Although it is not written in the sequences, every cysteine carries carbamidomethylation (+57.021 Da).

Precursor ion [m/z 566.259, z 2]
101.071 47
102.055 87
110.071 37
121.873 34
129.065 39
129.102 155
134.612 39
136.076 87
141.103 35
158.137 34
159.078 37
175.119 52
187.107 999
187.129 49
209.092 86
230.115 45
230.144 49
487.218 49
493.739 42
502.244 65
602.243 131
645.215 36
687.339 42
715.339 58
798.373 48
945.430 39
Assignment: AGDKDDITEPA
Chance of being right: 99%
Calculated mass: 1130.5091 Da | Matched intensity: 62% | Bonds covered: 5 of 10 | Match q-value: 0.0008 | Neutral mass: 1130.503 Da | Specificity: one end was not made by the enzyme | Order taken from the database: A1-G2, D3-D5, T8-E9, P10-A11
Fragment matches:
- a(2), 101.071
- Imm-E, 102.055
- b(2), 129.065
- y(2), 187.107
- b(5), 487.218
- b(6), 602.243
- b(7), 715.339
- b(8)-H2O, 798.373
- b(9), 945.430

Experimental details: Protease used: trypsin. Mass spectrometer Orbitrap Exploris 240, fragmentation HCD.